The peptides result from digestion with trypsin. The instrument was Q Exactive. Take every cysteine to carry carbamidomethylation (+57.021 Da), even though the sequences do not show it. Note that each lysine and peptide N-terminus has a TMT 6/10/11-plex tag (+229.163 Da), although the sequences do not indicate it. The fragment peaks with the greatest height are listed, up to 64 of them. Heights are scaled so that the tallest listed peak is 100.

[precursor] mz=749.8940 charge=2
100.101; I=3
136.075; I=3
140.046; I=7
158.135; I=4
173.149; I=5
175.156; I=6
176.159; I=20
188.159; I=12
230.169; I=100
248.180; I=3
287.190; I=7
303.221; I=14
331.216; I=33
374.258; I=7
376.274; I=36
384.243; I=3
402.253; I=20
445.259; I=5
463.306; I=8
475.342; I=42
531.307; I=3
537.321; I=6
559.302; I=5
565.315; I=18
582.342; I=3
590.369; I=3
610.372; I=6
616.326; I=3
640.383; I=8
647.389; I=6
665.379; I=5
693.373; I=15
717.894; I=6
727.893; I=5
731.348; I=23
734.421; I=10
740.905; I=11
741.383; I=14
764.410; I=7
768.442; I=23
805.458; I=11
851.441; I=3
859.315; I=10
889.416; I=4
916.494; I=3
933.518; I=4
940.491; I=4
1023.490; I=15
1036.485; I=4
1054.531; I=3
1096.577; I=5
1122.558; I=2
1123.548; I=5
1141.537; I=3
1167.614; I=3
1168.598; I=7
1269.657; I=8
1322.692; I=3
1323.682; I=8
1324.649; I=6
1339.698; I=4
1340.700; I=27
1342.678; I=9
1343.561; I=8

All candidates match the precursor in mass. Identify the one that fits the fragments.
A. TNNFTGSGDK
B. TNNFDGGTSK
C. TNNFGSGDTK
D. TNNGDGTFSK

Choice D (TNNGDGTFSK).

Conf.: 90%
Peak annotations:
- 376.27: y1
- 463.31: y2
- 610.37: y3
- 768.44: y5
- 940.49: y7
- 1054.53: y8
- 331.22: b1
- 445.26: b2
- 559.30: b3
- 616.33: b4
- 731.35: b5
- 889.42: b7
- 1036.49: b8
- 303.22: a1
- 531.31: a3
- 741.38: p-NH3++
- 230.17: cleaved tag